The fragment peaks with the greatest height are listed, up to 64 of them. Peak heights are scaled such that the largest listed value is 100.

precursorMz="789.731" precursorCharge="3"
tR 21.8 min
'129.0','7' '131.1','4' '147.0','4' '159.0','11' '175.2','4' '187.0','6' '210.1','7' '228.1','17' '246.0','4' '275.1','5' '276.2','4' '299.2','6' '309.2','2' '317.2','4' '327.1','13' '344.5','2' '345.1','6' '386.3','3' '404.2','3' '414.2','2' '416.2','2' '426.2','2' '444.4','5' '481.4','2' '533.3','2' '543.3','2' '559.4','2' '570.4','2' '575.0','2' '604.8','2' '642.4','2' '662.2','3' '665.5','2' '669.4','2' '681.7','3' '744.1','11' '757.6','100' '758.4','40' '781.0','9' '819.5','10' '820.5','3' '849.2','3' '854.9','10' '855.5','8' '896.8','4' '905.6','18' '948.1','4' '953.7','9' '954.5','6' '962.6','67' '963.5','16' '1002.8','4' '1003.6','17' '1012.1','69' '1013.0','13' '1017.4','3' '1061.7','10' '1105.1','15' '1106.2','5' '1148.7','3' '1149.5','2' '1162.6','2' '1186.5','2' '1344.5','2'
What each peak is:
- y1 +K, 147.0
- y2 +K, 275.1
- y3 +E, 404.2
- y4 +E, 533.3
- y13^2, 819.5
- y14^2 +A, 854.9
- y15^2 +T, 905.6
- y16^2 +N, 962.6
- y17^2 +V, 1012.1
- y18^2 +V, 1061.7
- y19^2 +S, 1105.1
- y20^2 +S, 1148.7
- b2 +AS, 159.0
- b3 +S, 246.0
- b4 +V, 345.1
- b5 +V, 444.4
- y3-H2O, 386.3
- y16-H2O^2, 953.7
- b3-H2O, 228.1
- b4-H2O, 327.1
- b5-H2O, 426.2
- a2, 131.1
Likeliest peptide: ASSVVNTAFEQREVSQTEEKK (near certain)
Modifications: none
Monoisotopic mass: 2366.1714 Da
Cleavages seen: 12 of 20
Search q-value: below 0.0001
Neutral mass: 2366.171 Da

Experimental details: Proteolysis: trypsin. The instrument was Orbitrap Fusion, and the fragmentation method was HCD. Fragment masses are of low resolution, good to about 0.5 m/z.